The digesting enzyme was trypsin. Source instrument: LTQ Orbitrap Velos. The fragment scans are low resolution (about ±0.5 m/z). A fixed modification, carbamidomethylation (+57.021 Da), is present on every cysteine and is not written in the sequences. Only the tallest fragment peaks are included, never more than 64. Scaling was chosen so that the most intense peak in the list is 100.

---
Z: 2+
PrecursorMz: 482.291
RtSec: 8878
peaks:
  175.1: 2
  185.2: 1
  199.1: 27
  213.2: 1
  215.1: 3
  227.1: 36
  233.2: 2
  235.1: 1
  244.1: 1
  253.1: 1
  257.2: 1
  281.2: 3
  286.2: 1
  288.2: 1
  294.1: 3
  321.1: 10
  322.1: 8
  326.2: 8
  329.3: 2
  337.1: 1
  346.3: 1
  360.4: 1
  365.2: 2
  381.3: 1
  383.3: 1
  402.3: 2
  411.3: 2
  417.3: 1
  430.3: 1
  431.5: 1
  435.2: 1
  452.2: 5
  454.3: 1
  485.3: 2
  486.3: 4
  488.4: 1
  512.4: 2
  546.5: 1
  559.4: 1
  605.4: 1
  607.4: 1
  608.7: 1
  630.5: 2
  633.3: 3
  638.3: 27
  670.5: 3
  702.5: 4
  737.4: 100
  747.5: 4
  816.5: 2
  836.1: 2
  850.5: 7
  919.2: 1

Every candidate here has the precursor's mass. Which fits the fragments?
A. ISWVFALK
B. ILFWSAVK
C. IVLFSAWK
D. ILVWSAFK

Chosen: D (ILVWSAFK).

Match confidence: near certain, 99%
Labelled peaks: a2 (199.1), b2 (227.1), y2 (294.1), b3 (326.2), y3 (365.2), y4 (452.2), y5 (638.3), b6 (670.5), y6 (737.4), y7 (850.5)